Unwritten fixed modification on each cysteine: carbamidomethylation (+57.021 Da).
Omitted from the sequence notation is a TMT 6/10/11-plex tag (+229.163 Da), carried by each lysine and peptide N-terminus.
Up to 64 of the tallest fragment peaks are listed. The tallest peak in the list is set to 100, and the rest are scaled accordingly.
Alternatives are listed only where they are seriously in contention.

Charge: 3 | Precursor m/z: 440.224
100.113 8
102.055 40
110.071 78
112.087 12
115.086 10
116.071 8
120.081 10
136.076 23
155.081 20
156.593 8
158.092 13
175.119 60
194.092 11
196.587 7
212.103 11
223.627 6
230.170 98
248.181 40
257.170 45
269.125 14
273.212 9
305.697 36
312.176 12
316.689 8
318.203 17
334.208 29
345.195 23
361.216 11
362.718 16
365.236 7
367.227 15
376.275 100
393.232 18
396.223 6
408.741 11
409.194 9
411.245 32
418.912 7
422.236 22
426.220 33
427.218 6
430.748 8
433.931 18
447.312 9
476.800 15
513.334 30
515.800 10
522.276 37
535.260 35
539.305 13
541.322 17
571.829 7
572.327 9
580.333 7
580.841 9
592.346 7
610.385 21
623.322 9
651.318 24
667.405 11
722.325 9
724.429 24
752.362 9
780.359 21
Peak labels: y1 at 175.119 | y2 at 312.176 | y2(2+) at 156.593 | y3 at 426.220 | y4 at 539.305 | b1 at 393.232 | b2 at 522.276 | b3 at 651.318 | b4 at 780.359 | y1-NH3 at 158.092 | y3-NH3 at 409.194 | a1 at 365.236 | a3 at 623.322 | a4 at 752.362 | Imm-E at 102.055 | Imm-H at 110.071 | Imm-R-NH3 at 112.087 | Imm-Y at 136.076 | tag ion at 230.170
Top candidate: YEEEINHR
Posterior probability: 0.99
Mods: only the fixed ones | Monoisotopic mass: 1317.6516 Da | Bonds covered: 7 of 7 | Source protein: Keratin, type II cytoskeletal 8 (KRT8, A0A8V0ZQC1) | Protein's organism: Gallus gallus | Precursor neutral mass: 1317.650 Da | Order not fixed by the main ion series: none

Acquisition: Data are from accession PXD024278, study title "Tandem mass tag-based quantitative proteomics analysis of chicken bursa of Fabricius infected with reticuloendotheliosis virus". Origin (species): Gallus gallus. Conditions of this sample: strain: specific-pathogen-free chicken; material: bursa of Fabricius; fraction: 5. Proteins were cut into peptides with trypsin. Instrument: Q Exactive Plus; fragmentation: HCD.